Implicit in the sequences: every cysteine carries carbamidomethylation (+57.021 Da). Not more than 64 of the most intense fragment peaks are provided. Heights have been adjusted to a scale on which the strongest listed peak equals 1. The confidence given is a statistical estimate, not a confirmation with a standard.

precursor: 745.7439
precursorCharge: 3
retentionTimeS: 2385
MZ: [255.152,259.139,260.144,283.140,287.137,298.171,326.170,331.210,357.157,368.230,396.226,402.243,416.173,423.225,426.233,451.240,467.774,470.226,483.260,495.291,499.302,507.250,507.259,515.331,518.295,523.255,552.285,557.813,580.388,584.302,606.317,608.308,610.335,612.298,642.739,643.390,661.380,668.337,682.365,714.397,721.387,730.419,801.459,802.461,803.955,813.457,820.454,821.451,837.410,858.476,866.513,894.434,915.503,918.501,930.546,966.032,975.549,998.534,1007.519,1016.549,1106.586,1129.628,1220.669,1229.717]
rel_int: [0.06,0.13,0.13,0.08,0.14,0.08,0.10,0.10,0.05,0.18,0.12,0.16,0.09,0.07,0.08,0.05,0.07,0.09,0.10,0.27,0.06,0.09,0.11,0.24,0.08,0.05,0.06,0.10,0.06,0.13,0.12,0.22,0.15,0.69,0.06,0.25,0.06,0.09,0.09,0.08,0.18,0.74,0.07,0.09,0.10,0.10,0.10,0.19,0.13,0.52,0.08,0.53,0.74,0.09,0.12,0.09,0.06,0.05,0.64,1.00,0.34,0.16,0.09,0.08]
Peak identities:
* 331.210 = y3 +GVR
* 402.243 = y4 +A
* 515.331 = y5 +L
* 643.390 = y6 +Q
* 730.419 = y7 +S
* 801.459 = y8 +A
* 858.476 = y9 +G
* 915.503 = y10 +G
* 1016.549 = y11 +T
* 1129.628 = y12 +L
* 287.137 = b4
* 483.260 = b6 +PV
* 612.298 = b7 +E
* 837.410 = b10 +PGA
* 894.434 = b11 +G
* 1007.519 = b12 +I
* 1106.586 = b13 +V
* 998.534 = y11-H2O
* 803.955 = y18-NH3++
* 966.032 = y21-H2O++
* 259.139 = a4
* 584.302 = a7
* 283.140 = internal-PGAG
* 326.170 = internal-PVE
* 396.226 = internal-PGAGI
* 423.225 = internal-PVEP
* 495.291 = internal-PGAGIV
ID: ASGAPVEPGAGIVLTGGASQLAGVR
ID confidence: 0.99
Modified residues: none; Molecular formula: C96H163N29O32; Theoretical neutral mass: 2234.2019 Da; Error: +3.6 ppm; Backbone bonds with an ion: 16 of 24; Source protein: Cell division protein FtsA (ftsA, A0A0H3C9K0); Protein's organism: Caulobacter vibrioides

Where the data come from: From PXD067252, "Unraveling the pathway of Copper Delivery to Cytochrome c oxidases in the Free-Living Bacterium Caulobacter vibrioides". The sample was taken from Caulobacter vibrioides NA1000. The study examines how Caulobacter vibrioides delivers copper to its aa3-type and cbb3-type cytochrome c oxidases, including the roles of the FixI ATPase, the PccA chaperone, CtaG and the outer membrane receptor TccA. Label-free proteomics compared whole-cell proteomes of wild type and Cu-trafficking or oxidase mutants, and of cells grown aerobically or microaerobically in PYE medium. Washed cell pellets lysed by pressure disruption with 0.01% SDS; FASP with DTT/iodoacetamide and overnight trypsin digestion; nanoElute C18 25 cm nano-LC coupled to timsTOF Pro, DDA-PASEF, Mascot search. Sample conditions: strain: NA1000; material: whole cells. Digestion: trypsin. Which instrument? timsTOF Pro.